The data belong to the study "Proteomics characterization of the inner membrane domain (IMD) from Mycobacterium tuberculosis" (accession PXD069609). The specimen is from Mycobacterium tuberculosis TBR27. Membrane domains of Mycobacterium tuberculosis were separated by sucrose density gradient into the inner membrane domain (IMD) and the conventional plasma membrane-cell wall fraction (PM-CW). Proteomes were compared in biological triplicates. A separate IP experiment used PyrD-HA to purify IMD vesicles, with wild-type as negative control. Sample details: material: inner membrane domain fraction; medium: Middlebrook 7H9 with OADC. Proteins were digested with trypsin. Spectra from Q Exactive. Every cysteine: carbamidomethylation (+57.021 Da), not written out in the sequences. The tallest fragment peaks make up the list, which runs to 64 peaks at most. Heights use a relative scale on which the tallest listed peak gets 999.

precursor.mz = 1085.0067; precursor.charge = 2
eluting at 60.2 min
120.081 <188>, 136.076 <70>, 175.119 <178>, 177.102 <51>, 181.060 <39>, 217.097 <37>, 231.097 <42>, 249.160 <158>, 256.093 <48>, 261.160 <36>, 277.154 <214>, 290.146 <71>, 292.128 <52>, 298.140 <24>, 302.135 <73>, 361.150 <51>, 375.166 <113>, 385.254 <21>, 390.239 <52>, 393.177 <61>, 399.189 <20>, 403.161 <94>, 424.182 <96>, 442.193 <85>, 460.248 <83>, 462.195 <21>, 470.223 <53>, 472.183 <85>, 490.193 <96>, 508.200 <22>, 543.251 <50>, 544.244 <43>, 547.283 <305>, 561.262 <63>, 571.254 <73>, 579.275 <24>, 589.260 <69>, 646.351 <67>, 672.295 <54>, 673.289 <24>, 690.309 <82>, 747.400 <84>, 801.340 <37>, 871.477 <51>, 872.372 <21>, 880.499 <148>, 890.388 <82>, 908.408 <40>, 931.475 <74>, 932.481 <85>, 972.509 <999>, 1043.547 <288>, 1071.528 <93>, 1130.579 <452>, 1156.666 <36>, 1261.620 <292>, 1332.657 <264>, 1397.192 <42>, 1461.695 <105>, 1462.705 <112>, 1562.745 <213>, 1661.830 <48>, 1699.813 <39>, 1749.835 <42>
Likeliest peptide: ESGFSVTEAMSAPQTVSGIDR
Confidence: 0.99
PTMs: none
Chemical formula: C90H145N25O35S
Calculated mass: 2168.0056 Da
Mass error: -3.1 ppm
Bonds covered: 14 of 20
Precursor neutral mass: 2167.999 Da
Fragment ions: Imm-F = 120.08, y1 = 175.12, int. TE = 231.10, b3-H2O = 256.09, y2 = 290.15, int. SGF = 292.13, int. TEA = 302.14, int. AMSA = 361.15, b4-H2O = 403.16, y4 = 460.25, b5-H2O = 490.19, b5 = 508.20, y5 = 547.28, b6-H2O = 589.26, y6 = 646.35, b7-H2O = 690.31, y7 = 747.40, b9-H2O = 890.39, b9 = 908.41, y9 = 972.51, y10 = 1043.55, y11 = 1130.58, y12 = 1261.62, y13 = 1332.66, y14 = 1461.70, y14 isotope = 1462.71, y15 = 1562.75